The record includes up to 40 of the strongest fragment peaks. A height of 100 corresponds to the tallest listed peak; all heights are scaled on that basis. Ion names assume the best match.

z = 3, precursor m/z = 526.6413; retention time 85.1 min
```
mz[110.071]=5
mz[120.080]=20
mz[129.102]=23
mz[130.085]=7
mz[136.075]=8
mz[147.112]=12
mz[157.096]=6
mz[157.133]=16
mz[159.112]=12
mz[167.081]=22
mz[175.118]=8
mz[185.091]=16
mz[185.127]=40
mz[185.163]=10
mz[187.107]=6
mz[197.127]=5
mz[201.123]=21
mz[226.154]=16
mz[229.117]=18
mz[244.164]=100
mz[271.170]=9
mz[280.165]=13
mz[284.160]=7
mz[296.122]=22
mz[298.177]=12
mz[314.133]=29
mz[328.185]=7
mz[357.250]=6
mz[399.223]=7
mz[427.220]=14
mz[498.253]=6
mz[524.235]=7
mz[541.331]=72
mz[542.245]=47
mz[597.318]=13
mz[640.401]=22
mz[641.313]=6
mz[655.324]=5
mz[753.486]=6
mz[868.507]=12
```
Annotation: y2 = 244.16, y5 = 541.33, internal-PSEID = 542.25, b2 = 185.13, internal-PSE = 314.13, y1-H2O = 129.10, y6 = 640.40, internal-PSE-H2O = 296.12, internal-PS-H2O = 167.08, internal-SL = 201.12, internal-ID = 229.12, y2-H2O = 226.15, a2 = 157.13, internal-PS = 185.09, internal-PSEI = 427.22, internal-PSL-H2O = 280.17, b6 = 597.32, y1 = 147.11, internal-PSL = 298.18, y8 = 868.51, y5++ = 271.17, y1-NH3 = 130.09, internal-VPS = 284.16, internal-DIV = 328.19, internal-PS-CO = 157.10, y3 = 357.25, y7 = 753.49, internal-VP = 197.13, internal-PSEIDI = 655.32
Top candidate: IAVPSEIDIVPSLPK [high]
Mods: none; Chemical formula: C73H124N16O22; Calculated mass: 1576.9076 Da; Bond coverage: 9 of 14; Protein match: Acetate--CoA ligase (acsA, A0A0K2GF43); Residues: 587-601; Taxon: Nitrospira moscoviensis; Observed mass: 1576.902 Da; Residues the ladder does not order: I1-A2, V3-E6, P11-S12

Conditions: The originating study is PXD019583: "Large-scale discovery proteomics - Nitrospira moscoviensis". Taxonomy: Nitrospira moscoviensis. Sample details: run type: fraction series; strain: M-1; genome: NZ_CP011801.1; material: cells; medium: NOB mineral salts medium with nitrite; setting: membrane bioreactor, steady state; extract: soluble protein fraction, high pH reversed-phase fractionated; fraction: high pH fraction 6. The peptides come from proteins digested with trypsin. Run on Q Exactive.